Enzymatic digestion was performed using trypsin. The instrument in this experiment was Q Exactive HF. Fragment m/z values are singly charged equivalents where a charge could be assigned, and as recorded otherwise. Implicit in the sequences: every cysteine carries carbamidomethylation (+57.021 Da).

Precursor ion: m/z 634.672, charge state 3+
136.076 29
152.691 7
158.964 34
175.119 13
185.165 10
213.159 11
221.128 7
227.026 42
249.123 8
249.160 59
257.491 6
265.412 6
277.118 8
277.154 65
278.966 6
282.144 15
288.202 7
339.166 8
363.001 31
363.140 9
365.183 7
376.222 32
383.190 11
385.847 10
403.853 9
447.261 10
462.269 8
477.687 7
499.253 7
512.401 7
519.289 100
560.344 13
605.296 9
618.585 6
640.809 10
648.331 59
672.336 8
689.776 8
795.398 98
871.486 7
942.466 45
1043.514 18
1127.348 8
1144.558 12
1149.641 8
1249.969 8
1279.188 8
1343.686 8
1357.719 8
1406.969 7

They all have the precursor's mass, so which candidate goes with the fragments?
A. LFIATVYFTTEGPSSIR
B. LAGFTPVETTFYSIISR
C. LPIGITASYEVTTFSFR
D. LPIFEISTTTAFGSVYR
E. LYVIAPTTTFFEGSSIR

E, i.e. LYVIAPTTTFFEGSSIR.

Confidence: 99%
Identified fragments:
519.289	y5
795.398	y7
277.154	b2
648.331	y6
249.160	a2
942.466	y8
376.222	b3
136.076	imm. Y
1043.514	y9
175.119	y1
560.344	b5
1144.558	y10
213.159	internal VI
185.165	internal VI-CO
447.261	internal YVIA
277.118	internal FE
249.123	internal TF
462.269	y4
221.128	internal TF-CO
288.202	y2